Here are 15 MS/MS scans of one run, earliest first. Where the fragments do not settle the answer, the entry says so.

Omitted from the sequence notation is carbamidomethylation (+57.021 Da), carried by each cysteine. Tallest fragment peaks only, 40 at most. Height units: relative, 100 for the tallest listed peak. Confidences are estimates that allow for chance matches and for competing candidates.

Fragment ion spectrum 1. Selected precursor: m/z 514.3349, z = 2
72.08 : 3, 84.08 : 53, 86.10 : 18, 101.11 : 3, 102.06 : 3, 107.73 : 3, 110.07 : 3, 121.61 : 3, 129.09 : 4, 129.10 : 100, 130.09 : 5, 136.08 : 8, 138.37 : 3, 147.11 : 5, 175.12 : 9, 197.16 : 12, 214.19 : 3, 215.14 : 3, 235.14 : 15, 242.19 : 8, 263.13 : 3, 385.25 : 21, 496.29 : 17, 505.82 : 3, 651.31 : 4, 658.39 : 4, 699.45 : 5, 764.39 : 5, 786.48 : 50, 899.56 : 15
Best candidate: KIKSILP[+15.9949]GR
Chance of being right: 70%
Alternatives: nothing close
Interpreted peaks: {"immonium K-NH3": 84.08, "immonium L/I": 86.10, "a1": 101.11, "y1": 175.12, "a2": 214.19, "b2": 242.19, "precursor-NH3(2+)": 505.82, "y6": 658.39, "y7": 786.48, "y8": 899.56}

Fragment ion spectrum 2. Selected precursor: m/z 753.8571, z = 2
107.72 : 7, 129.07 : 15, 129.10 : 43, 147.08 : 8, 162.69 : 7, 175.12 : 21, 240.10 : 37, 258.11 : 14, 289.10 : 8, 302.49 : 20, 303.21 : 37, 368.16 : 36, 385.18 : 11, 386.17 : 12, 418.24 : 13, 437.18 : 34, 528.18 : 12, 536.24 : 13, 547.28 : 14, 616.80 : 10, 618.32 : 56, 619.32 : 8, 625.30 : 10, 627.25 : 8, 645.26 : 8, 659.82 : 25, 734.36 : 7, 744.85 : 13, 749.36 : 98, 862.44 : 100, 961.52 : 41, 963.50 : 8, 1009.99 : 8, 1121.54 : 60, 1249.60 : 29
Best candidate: EQQCVIMAEN[+0.9840]RK
Chance of being right: 98%
Alternatives: nothing close
Formula: C60H103N19O22S2
Order not shown by the fragments: E1-Q2, R11-K12
Interpreted peaks: {"y1-H2O": 129.10, "b2-H2O": 240.10, "b2": 258.11, "int. QC": 289.10, "y2": 303.21, "b3-H2O": 368.16, "b3": 386.17, "y3": 418.24, "b4-H2O": 528.18, "y4": 547.28, "y10-NH3(2+)": 616.80, "y5": 618.32, "y10(2+)": 625.30, "b5-H2O": 627.25, "b5": 645.26, "precursor-H2O(2+)": 744.85, "y6": 749.36, "y7": 862.44, "y8": 961.52, "y9": 1121.54, "y10": 1249.60}

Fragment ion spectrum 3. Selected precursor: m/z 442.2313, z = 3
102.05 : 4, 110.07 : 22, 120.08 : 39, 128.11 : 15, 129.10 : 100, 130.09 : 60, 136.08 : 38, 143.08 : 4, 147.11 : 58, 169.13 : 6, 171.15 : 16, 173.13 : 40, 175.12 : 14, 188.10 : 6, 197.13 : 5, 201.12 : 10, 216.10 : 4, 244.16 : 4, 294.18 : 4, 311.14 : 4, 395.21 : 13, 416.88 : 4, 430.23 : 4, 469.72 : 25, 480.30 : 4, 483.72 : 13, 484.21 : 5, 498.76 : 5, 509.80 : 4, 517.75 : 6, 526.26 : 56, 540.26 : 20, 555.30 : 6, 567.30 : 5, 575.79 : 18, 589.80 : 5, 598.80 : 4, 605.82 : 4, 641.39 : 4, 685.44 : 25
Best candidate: NTLELSNGVIVK, carrying a calcium ion in place of two protons (+37.947 Da) at an undetermined site
Chance of being right: 40%
Alternatives: nothing close
Interpreted peaks: {"y1-H2O": 129.10, "y1-NH3": 130.09, "y1": 147.11, "a2": 188.10, "b2": 216.10, "y9(2+)": 498.76, "y10(2+)": 555.30, "y11(2+)": 605.82}

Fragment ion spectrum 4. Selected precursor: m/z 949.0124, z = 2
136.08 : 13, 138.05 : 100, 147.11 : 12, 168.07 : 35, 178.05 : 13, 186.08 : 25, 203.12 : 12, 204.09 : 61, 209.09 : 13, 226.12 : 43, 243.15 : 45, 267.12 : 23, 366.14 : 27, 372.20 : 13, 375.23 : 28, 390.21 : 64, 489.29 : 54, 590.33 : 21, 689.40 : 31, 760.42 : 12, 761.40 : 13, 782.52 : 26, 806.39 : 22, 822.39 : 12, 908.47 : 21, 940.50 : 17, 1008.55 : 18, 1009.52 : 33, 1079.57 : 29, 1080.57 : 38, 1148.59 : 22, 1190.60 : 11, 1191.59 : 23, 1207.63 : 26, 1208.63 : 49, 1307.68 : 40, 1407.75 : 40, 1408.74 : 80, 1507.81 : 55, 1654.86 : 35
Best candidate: NKFVTVQATFGTQ[+0.9840]VVEK
Chance of being right: 95%
Alternatives: nothing close
Formula: C86H137N21O27
Protein match: Complement C3 (C3, P01024)
Order not shown by the fragments: N1-K2, G11-V14, V15-E16
Interpreted peaks: {"y1": 147.11, "b2-NH3": 226.12, "b2": 243.15, "b3-H2O": 372.20, "y3": 375.23, "b3": 390.21, "b4": 489.29, "b5": 590.33, "b6": 689.40, "y7": 761.40, "y8": 908.47, "precursor-NH3(2+)": 940.50, "y9": 1009.52, "y10": 1080.57, "y11-H2O": 1190.60, "y11-NH3": 1191.59, "y11": 1208.63, "y12": 1307.68, "y13": 1408.74, "y14": 1507.81, "y15": 1654.86}

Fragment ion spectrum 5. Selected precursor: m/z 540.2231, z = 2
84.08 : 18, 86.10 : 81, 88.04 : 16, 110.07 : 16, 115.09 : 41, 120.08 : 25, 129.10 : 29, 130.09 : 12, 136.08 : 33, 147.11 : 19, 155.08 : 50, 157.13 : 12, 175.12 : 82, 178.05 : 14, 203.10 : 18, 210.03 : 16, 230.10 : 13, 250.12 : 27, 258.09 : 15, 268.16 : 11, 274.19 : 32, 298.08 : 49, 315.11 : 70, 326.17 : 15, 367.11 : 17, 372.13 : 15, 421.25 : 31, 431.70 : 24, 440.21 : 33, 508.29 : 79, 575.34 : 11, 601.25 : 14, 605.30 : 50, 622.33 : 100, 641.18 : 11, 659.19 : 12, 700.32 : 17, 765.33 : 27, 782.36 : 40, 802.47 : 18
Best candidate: no reliable match

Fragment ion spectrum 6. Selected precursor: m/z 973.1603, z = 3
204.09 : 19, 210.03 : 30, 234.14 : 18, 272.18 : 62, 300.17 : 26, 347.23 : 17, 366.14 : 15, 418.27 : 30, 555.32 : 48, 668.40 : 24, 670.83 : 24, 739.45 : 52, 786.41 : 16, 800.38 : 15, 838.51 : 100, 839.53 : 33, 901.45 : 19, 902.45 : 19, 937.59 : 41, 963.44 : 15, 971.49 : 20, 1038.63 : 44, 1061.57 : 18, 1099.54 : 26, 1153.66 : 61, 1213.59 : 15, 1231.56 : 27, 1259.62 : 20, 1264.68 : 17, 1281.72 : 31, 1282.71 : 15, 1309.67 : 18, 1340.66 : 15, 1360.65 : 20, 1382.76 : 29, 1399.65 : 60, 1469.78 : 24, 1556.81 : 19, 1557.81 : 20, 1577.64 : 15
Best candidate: WITKQ[+0.9840]QNAQGGFSSTQDTVVALHALSK picked at isotope +1
Chance of being right: 45%
Alternatives: WITKQQ[+0.9840]NAQGGFSSTQ[+0.9840]DTVVALHALSK, 10%; WITKQ[+0.9840]QNAQGGFSSTQ[+0.9840]DTVVALHALSK, 10%; WITKQQ[+0.9840]NAQ[+0.9840]GGFSSTQDTVVALHALSK, 10%
Interpreted peaks (best match): {"y2": 234.14, "a2": 272.18, "b2": 300.17, "y3": 347.23, "y4": 418.27, "y5": 555.32, "y6": 668.40, "y7": 739.45, "b6": 786.41, "y8": 838.51, "y9": 937.59, "b8": 971.49, "y10": 1038.63, "b9": 1099.54, "y11": 1153.66, "b11": 1213.59, "y12-NH3": 1264.68, "y12": 1281.72, "b12": 1360.65, "y13": 1382.76, "y14": 1469.78, "y15": 1556.81, "y15+i": 1557.81}

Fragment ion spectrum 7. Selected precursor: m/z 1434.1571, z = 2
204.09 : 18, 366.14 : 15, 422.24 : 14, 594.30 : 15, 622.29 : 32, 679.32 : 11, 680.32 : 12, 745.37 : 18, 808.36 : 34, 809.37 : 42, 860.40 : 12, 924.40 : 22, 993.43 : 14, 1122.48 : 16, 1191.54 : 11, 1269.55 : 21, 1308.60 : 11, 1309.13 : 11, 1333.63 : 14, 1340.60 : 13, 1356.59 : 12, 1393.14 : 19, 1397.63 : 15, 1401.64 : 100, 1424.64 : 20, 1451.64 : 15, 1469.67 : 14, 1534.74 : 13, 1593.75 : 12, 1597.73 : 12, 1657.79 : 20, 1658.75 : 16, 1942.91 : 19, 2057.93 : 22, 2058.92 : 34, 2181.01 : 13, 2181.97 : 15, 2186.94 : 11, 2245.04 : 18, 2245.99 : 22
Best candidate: ADVQAHGEGQEFSITCLVDEEEM[+15.9949]KK picked at isotope +1
Chance of being right: 99%
Alternatives: nothing close
Formula: C119H188N32O46S2
Protein match: Inter-alpha-trypsin inhibitor heavy chain H1 (ITIH1, P19827)
Order not shown by the fragments: A1-D2, V3-A5, G9-Q10, T15-V18, M23-K25
Interpreted peaks: {"y3": 422.24, "a6": 594.30, "b6": 622.29, "b7": 679.32, "y5": 680.32, "y6-CH4SO": 745.37, "b8": 808.36, "y6": 809.37, "y7-CH4SO": 860.40, "y7": 924.40, "b10": 993.43, "b11": 1122.48, "y20(2+)": 1191.54, "b12": 1269.55, "y11-CH4SO": 1333.63, "y23(2+)": 1340.60, "b13": 1356.59, "y11": 1397.63, "precursor-CH4SO(2+)": 1401.64, "precursor-H2O(2+)": 1424.64, "b14-H2O": 1451.64, "b14": 1469.67, "y13": 1597.73, "b18": 1942.91, "b19": 2057.93, "y17": 2058.92, "y19-CH4SO": 2181.01, "b20": 2186.94, "y19": 2245.04}

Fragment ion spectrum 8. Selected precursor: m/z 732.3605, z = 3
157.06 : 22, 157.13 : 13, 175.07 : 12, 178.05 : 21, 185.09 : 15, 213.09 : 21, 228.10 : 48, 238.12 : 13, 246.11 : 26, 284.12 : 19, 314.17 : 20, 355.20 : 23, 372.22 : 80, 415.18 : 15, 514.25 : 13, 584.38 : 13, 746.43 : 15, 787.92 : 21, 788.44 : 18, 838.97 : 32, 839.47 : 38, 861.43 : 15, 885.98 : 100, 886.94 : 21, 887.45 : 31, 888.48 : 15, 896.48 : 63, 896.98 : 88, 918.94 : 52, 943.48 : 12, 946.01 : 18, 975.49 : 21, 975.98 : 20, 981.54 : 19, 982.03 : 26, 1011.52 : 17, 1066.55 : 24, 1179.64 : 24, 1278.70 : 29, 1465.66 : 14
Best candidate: SSALDM[+15.9949]ENFRTEVN[+0.9840]VLPGAK
Chance of being right: 60%
Alternatives: SSALDM[+15.9949]EN[+0.9840]FRTEVNVLPGAK, 25%
The doubt is over which residue is modified.
Protein match: Inter-alpha-trypsin inhibitor heavy chain H2 (ITIH2, P19823)
Interpreted peaks (best match): {"b2-H2O": 157.06, "b2": 175.07, "b3-H2O": 228.10, "b3": 246.11, "int. VN[+0.9840]V": 314.17, "y4-NH3": 355.20, "y4": 372.22, "y6": 584.38, "y14(2+)": 787.92, "y15(2+)": 861.43, "y16-CH4SO(2+)": 886.94, "y16-CH4SO(2+)+i": 887.45, "y16(2+)": 918.94, "y17-CH4SO(2+)": 943.48, "y17(2+)": 975.49}

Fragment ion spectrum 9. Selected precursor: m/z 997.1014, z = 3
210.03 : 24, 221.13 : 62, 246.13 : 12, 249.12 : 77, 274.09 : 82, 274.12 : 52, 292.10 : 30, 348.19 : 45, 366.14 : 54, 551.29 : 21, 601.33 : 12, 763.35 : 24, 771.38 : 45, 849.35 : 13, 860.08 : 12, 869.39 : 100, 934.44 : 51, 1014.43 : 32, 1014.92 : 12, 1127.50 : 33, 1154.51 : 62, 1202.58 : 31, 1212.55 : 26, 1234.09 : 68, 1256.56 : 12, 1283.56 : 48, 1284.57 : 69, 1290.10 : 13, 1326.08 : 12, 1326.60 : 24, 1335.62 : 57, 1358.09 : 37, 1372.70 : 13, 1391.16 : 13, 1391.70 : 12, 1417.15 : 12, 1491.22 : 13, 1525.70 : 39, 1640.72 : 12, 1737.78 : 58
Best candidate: LCM[+15.9949]GSGLNLCEPN[+0.9840]NKEGYYGYTGAFR picked at isotope +1
Chance of being right: 90%
Alternatives: nothing close
Formula: C128H190N34O43S3
Protein match: Serotransferrin (TF, P02787)
Order not shown by the fragments: L1-C2, G4-S5, G6-L7, L9-E11, N14-K15, G17-Y18, G20-Y21, T22-R26
Interpreted peaks: {"a2": 246.13, "b2": 274.12, "y5": 551.29, "y13(2+)": 763.35, "y7": 771.38, "b8": 849.35, "y15(2+)": 869.39, "y8": 934.44, "y19(2+)": 1127.50, "y10": 1154.51, "y21(2+)": 1212.55, "y11": 1283.56, "y23(2+)": 1284.57, "y24-CH4SO(2+)": 1326.08, "y24(2+)": 1358.09, "y13": 1525.70, "y14": 1640.72, "y15": 1737.78}

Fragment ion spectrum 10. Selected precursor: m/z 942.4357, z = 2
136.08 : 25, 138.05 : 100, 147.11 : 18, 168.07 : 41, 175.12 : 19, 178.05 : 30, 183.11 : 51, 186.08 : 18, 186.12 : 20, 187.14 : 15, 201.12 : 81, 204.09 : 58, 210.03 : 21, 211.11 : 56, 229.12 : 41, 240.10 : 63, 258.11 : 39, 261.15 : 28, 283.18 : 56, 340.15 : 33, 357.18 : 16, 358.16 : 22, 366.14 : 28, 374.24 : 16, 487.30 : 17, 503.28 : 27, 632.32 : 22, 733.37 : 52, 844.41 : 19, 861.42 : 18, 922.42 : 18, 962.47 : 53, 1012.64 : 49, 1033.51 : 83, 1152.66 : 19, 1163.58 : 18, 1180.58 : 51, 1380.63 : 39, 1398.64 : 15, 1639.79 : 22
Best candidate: EVEQ[+0.9840]WFTTQTEELNK picked at isotope +1
Chance of being right: 90%
Alternatives: nothing close
Formula: C83H123N19O31
Protein match: Keratin, type I cuticular Ha1 (KRT31, Q15323)
Order not shown by the fragments: E1-V2, Q4-T7
Interpreted peaks: {"y1": 147.11, "a2": 201.12, "b2-H2O": 211.11, "b2": 229.12, "y2": 261.15, "b3-H2O": 340.15, "int. ELN": 357.18, "b3": 358.16, "y3": 374.24, "y4": 503.28, "y5": 632.32, "y6": 733.37, "y7-NH3": 844.41, "y7": 861.42, "y8": 962.47}

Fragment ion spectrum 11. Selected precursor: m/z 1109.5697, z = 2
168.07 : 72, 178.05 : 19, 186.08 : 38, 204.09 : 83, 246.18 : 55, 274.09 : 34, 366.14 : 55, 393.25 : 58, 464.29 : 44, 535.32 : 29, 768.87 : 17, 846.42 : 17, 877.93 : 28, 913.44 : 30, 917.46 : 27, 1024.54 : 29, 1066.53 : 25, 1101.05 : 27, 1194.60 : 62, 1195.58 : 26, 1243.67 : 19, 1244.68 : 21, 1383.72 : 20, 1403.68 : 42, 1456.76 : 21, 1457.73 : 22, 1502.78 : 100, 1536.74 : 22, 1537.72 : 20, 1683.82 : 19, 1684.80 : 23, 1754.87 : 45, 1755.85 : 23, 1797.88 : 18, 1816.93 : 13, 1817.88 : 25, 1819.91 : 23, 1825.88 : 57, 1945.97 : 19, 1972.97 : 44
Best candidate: GYTQ[+0.9840]QLAFRQPSSAFAAFVK
Chance of being right: 35%
Alternatives: GYTQQ[+0.9840]LAFRQPSSAFAAFVK, 25%; GYTQQLAFRQ[+0.9840]PSSAFAAFVK, 20%
The doubt is over which residue is modified.
Interpreted peaks (best match): {"y2": 246.18, "y3": 393.25, "y4": 464.29, "y5": 535.32, "b14(2+)": 768.87, "b16(2+)": 877.93, "b17(2+)": 913.44, "y10": 1024.54, "b9": 1066.53, "precursor-NH3(2+)": 1101.05, "b10": 1194.60, "b14": 1536.74, "b15": 1683.82, "b17": 1825.88, "b18": 1972.97}

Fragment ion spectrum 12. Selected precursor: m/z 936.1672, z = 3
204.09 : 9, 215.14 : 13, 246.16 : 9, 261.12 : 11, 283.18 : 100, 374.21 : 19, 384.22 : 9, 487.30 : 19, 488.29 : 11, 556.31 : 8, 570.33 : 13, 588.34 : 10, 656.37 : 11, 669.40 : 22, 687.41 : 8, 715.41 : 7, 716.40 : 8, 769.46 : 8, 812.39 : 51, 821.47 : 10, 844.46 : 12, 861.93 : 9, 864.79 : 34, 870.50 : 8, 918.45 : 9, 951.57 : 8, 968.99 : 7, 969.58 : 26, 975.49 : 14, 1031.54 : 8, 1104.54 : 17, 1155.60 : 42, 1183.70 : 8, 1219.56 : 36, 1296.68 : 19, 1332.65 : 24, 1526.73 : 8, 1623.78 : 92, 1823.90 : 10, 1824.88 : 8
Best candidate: ITPGKPYILTVPGHLDEMQ[+0.9840]LDIQAR
Chance of being right: 90%
Alternatives: ITPGKPYILTVPGHLDEMQLDIQ[+0.9840]AR, 5%
The doubt is over which residue is modified.
Formula: C126H204N32O38S
Order not shown by the fragments: I1-T2, P3-K5, P6-I8, L20-D21, I22-Q23, A24-R25
Interpreted peaks (best match): {"b2": 215.14, "y2": 246.16, "int. PY": 261.12, "int. PGK": 283.18, "int. PYI": 374.21, "int. TPGK": 384.22, "y4": 487.30, "int. PYILT": 588.34, "int. PGKPYI": 656.37, "b13(2+)": 669.40, "int. PYILTV": 687.41, "y6": 715.41, "y14(2+)": 812.39, "y7": 844.46, "y15(2+)": 861.93, "y23(3+)": 864.79, "b8": 870.50, "y17(2+)": 968.99, "y8": 975.49, "y9": 1104.54, "y20(2+)": 1155.60, "b11": 1183.70, "y10": 1219.56, "y23(2+)": 1296.68, "y11": 1332.65, "y13": 1526.73, "y14": 1623.78, "y16": 1823.90}

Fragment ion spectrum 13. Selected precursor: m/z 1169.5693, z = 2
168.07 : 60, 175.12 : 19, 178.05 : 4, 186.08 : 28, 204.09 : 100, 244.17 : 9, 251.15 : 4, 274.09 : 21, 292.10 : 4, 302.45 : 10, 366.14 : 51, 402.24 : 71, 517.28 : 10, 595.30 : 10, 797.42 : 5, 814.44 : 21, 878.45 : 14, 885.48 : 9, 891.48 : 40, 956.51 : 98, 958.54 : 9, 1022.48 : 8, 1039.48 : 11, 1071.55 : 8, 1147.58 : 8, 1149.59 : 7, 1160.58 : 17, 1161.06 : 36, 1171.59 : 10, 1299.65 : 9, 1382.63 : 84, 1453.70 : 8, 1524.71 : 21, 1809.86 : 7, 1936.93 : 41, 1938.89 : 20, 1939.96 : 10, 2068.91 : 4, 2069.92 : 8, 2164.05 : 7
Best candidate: CQ[-17.0265]LGDRLNVEVDAAPTVDLNR
Chance of being right: 35%
Alternatives: nothing close
Interpreted peaks: {"y1": 175.12, "y3": 402.24, "y4": 517.28, "y7-NH3": 797.42, "y7": 814.44, "y8": 885.48, "y16(2+)": 891.48, "y9": 956.51, "b9-NH3": 1022.48, "b9": 1039.48, "y10": 1071.55, "precursor-H2O(2+)": 1160.58, "precursor-NH3(2+)": 1161.06, "y12": 1299.65, "b12": 1382.63, "b13": 1453.70, "b14": 1524.71, "b18": 1936.93, "b20": 2164.05}

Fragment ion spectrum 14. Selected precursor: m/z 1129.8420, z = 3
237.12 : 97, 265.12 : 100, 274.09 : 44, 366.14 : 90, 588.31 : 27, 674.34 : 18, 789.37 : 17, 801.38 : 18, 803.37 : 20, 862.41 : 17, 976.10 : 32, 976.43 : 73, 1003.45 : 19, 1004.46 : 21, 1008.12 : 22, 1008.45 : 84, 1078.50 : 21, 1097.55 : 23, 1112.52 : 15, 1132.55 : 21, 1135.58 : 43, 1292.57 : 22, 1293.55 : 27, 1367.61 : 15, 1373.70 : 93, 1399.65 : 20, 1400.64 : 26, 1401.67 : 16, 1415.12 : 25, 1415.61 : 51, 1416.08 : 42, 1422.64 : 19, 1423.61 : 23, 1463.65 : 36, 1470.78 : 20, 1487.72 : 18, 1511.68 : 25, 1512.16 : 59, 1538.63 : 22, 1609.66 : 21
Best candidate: TYVPPPFSQDLFTFHADMCQSQN[+0.9840]EELQR picked at isotope +1
Chance of being right: 90%
Alternatives: nothing close
Formula: C149H216N38O49S2
Protein match: Afamin (AFM, P43652)
Order not shown by the fragments: T1-Y2, P6-D10, L11-H15, C19-Q20, S21-Q22, E24-R28
Interpreted peaks: {"a2": 237.12, "b2": 265.12, "y5": 674.34, "y6": 789.37, "y8": 1004.46, "y25(3+)": 1008.45, "b10": 1132.55, "y10": 1292.57, "y23(2+)": 1415.12, "y23(2+)+i": 1415.61, "y11": 1423.61, "y24(2+)": 1463.65, "y25(2+)": 1512.16, "y12": 1538.63, "y13": 1609.66}

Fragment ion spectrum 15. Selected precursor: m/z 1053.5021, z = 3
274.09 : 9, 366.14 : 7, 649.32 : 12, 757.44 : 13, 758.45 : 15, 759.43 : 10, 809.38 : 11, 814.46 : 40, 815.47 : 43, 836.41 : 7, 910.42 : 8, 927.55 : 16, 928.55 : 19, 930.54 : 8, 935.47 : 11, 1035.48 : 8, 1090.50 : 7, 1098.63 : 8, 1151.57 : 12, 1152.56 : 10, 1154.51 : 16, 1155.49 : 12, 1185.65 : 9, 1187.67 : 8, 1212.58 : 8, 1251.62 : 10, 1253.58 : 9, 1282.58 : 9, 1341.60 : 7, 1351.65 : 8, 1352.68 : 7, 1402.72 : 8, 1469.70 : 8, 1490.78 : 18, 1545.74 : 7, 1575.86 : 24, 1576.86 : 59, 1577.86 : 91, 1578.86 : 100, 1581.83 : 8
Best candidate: KDPEGLFLQDN[+0.9840]IVAEFSVDETGQM[+15.9949]SATAK picked at isotope +1
Chance of being right: 40%
Alternatives: KDPEGLFLQ[+0.9840]DNIVAEFSVDETGQM[+15.9949]SATAK picked at isotope +1, 15%
Interpreted peaks (best match): {"y8": 809.38, "y9": 910.42, "y11-CH4SO": 1090.50, "y11": 1154.51, "y12": 1253.58}

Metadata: The sample analysed here came from Homo sapiens. Experimental condition: material: depleted plasma; treatment: adalimumab; clinical group: axial spondyloarthritis, non-responder. The digestion used trypsin. Tandem mass spectra were obtained on Q Exactive HF.